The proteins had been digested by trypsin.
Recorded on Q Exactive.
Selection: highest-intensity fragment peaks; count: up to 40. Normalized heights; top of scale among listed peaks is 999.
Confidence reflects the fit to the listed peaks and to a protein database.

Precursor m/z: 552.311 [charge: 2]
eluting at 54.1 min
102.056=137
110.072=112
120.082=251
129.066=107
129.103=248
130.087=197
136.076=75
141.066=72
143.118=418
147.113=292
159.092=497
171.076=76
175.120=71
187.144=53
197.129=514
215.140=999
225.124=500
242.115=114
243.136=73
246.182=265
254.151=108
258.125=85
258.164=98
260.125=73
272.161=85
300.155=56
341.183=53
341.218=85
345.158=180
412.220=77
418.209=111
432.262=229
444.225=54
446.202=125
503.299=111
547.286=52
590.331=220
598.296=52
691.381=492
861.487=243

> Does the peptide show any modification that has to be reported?
Modifications to report: none.

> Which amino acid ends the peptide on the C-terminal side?
K, that is, lysine.

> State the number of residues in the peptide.
Number of residues: 10.

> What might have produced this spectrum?
ELGLTSAWVK 99%

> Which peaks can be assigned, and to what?
215.140: a2, 225.124: b2-H2O, 159.092: imm. W, 691.381: y6, 147.113: y1, 246.182: y2, 129.103: y1-H2O, 861.487: y8, 432.262: y3, 590.331: y5, 130.087: y1-NH3, 345.158: internal SAW, 102.056: a1, 446.202: internal TSAW, 242.115: internal TSA-H2O, 503.299: y4, 272.161: a3, 258.125: internal AW, 243.136: b2, 260.125: internal TSA, 300.155: b3, 444.225: internal SAWV